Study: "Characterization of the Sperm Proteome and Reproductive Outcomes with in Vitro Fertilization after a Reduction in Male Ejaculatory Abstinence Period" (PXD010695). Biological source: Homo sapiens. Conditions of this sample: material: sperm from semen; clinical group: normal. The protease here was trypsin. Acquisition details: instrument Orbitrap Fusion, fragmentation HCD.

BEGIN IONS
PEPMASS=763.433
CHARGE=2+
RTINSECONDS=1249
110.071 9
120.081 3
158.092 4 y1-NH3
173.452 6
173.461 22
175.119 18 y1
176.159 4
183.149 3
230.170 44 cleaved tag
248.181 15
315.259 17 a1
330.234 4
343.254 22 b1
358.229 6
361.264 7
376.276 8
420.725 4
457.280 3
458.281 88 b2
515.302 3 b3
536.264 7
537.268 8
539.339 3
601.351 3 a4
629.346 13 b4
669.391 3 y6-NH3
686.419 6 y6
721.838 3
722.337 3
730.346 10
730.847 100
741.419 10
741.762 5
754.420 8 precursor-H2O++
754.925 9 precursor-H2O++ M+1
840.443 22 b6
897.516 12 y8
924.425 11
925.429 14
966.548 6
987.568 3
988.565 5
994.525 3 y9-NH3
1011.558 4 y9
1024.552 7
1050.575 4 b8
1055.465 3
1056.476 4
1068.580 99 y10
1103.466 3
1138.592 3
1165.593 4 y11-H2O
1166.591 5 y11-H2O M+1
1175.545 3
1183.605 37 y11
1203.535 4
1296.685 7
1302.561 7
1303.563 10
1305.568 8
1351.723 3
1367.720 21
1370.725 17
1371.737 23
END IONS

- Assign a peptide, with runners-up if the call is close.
  #1 (tmt)-IN(deam)GNPNPITTVR [confident, 99%]

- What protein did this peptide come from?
  Matrix-remodeling-associated protein 5 (MXRA5, Q9NR99), residues 2442 to 2453.

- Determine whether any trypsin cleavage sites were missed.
  It has none.

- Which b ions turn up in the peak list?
  b1, b2, b3, b4, b6 and b8.